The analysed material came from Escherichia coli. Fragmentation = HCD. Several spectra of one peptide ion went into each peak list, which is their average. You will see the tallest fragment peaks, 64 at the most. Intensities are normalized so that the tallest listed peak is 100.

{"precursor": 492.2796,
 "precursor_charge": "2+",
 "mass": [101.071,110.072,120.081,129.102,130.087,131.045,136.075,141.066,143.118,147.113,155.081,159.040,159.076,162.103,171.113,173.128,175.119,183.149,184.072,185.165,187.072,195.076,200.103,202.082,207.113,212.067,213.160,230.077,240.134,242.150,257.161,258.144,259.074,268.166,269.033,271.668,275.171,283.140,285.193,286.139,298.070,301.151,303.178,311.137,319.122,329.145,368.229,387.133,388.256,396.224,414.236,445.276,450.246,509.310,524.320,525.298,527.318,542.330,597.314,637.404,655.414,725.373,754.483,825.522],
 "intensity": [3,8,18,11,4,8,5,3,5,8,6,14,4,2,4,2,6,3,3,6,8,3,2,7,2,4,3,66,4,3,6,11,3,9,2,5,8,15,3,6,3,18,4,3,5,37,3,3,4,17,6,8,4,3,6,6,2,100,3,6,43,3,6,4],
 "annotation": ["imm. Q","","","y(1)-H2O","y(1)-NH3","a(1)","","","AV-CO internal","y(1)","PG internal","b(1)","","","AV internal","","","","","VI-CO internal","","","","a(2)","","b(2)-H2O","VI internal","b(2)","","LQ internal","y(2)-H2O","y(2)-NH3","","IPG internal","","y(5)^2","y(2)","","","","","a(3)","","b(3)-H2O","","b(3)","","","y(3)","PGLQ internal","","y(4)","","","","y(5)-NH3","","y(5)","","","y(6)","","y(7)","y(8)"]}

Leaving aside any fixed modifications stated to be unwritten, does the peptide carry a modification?
Yes, the peptide bears carbamylation on the N-terminus.

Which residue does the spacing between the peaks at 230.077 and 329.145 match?
The spacing comes out at 99.068. That corresponds to valine (V), residue mass 99.068.

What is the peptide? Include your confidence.
(+43.01)-DAVIPGLQK, firm

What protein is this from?
Protein YihD (yihD, P0ADP9), residues 62 to 70.

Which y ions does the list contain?
y1, y2, y3, y4, y5, y6, y7 and y8.

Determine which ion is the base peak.
Ion y(5) is the peak at m/z 542.330: the last 5 residues (PGLQK), charge 1+.

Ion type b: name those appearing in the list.
b1, b2 and b3.